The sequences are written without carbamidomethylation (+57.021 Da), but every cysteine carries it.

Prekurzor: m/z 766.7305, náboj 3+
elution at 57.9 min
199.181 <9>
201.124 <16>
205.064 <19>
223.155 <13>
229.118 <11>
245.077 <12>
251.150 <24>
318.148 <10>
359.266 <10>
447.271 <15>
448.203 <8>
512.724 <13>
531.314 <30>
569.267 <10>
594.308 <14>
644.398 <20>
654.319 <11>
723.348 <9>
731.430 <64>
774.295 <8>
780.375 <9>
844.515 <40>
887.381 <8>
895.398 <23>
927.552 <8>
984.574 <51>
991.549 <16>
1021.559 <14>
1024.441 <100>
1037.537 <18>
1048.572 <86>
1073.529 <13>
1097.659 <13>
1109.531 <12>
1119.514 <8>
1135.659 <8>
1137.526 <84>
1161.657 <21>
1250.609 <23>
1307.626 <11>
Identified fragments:
201.124 int. LS
205.064 int. GM[Oxidation]
223.155 a2
229.118 int. DL
245.077 int. DE
251.150 b2
318.148 int. IGM[Oxidation]
359.266 y3
447.271 b4
448.203 b8++
512.724 b9++
531.314 y5
569.267 b10++
594.308 b5
644.398 y6
654.319 b12++
723.348 b6
731.430 y7
780.375 b7
844.515 y8
895.398 b8
927.552 y9-CH4SO
984.574 y10-CH4SO
991.549 y9
1024.441 b9
1048.572 y10
1073.529 b10-CH4SO
1097.659 y11-CH4SO
1109.531 a10
1119.514 b10-H2O
1137.526 b10
1161.657 y11
1250.609 b11
1307.626 b12
Peptide: HLPVM[Oxidation]EGDELIGM[Oxidation]LSIGDLVK
Assignment confidence: 99%
Mods: oxidation on M5 and oxidation on M13
Elemental formula: C100H168N24O33S2
Precursor mass error: +2.2 ppm
Intensity explained: 93%
Protein match: CBS domain-containing protein (H16_A0062, Q0KFK7)
Protein positions: 104-124
Measured neutral mass: 2297.170 Da

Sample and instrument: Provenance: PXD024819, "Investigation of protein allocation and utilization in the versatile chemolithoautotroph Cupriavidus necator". In terms of species, the sample is from Cupriavidus necator H16. Experimental condition: strain: H16 (DSM 428); genome: GCA_000009285.2; material: whole cells; setting: chemostat steady state; medium: minimal medium, ammonium limitation (fructose carbon source); dilution rate: 0.25 per hour. The peptides result from digestion with trypsin. Instrument: Q Exactive HF; fragmentation: HCD.